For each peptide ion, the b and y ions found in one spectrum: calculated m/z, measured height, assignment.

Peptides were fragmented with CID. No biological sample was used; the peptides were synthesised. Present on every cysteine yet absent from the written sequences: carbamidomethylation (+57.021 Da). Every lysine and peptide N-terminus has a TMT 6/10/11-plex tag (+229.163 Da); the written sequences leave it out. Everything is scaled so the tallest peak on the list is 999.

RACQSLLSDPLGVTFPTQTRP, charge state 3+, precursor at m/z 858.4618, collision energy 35
350.1928 17 y(6)^2+
416.7185 52 b(5)^2+
473.2605 34 b(6)^2+
474.2509 17 y(8)^2+
529.8026 86 b(7)^2+
573.3185 52 b(8)^2+
602.3256 34 y(5)
608.8379 34 y(11)^2+
617.3391 17 b(3)
630.8320 999 b(9)^2+
657.3643 52 y(12)^2+
679.3584 86 b(10)^2+
699.3784 276 y(6)
714.8777 52 y(13)^2+
735.9005 172 b(11)^2+
745.3976 327 b(4)
758.3937 69 y(14)^2+
764.4112 310 b(12)^2+
813.9454 534 b(13)^2+
814.9358 121 y(15)^2+
832.4297 190 b(5)
846.4468 190 y(7)
864.4692 52 b(14)^2+
871.4778 34 y(16)^2+
914.9938 34 y(17)^2+
938.0034 86 b(15)^2+
945.5137 52 b(6)
947.4945 207 y(8)
979.0231 34 y(18)^2+
986.5298 34 b(16)^2+
1037.0537 69 b(17)^2+
1046.5629 69 y(9)
1058.5978 52 b(7)
1059.0385 34 y(19)^2+
1094.5570 155 y(20)^2+
1101.0829 52 b(18)^2+
1103.5844 155 y(10)
1145.6299 52 b(8)
1151.6068 34 b(19)^2+
1216.6685 34 y(11)
1229.6573 17 b(20)^2+
1260.6567 121 b(9)
1313.7212 327 y(12)
1470.7936 17 b(11)
1515.7802 17 y(14)

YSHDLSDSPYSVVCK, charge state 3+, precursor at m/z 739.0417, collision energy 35
268.6568 15 y(2)^2+
309.1659 15 b(3)^2+
318.1910 31 y(3)^2+
366.6794 108 b(4)^2+
367.7253 31 y(4)^2+
376.2757 200 y(1)
423.2214 31 b(5)^2+
466.7374 46 b(6)^2+
480.2656 15 b(2)
524.2509 154 b(7)^2+
536.3064 938 y(2)
541.2993 307 y(7)^2+
567.7669 384 b(8)^2+
584.8153 92 y(8)^2+
616.2933 154 b(9)^2+
617.3245 61 b(3)
635.3748 938 y(3)
642.3288 31 y(9)^2+
685.8448 31 y(10)^2+
697.8250 476 b(10)^2+
732.3514 46 b(4)
734.4432 31 y(4)
741.3409 31 b(11)^2+
790.8751 292 b(12)^2+
821.4752 246 y(5)
840.4094 999 b(13)^2+
845.4355 92 b(5)
911.9458 31 y(14)^2+
920.4247 446 b(14)^2+
932.4675 31 b(6)
984.5386 77 y(6)
1047.4945 138 b(7)
1081.5913 154 y(7)
1134.5265 246 b(8)
1168.6234 31 y(8)
1283.6503 15 y(9)

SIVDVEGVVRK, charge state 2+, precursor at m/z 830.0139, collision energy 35
317.2022 90 b(1)
376.2757 280 y(1)
394.2712 70 y(5)^2+
430.2863 170 b(2)
508.3267 440 y(7)^2+
529.3547 150 b(3)
532.3768 50 y(2)
565.8402 30 y(8)^2+
615.3744 30 y(9)^2+
631.4453 60 y(3)
642.3797 80 b(10)^2+
644.3817 999 b(4)
671.9164 50 y(10)^2+
730.5137 20 y(4)
743.4501 210 b(5)
787.5352 619 y(5)
872.4927 410 b(6)
916.5778 150 y(6)
929.5141 50 b(7)
1015.6461 949 y(7)
1028.5825 60 b(8)
1127.6510 50 b(9)
1130.6731 230 y(8)
1229.7415 200 y(9)
1283.7521 140 b(10)
1342.8256 90 y(10)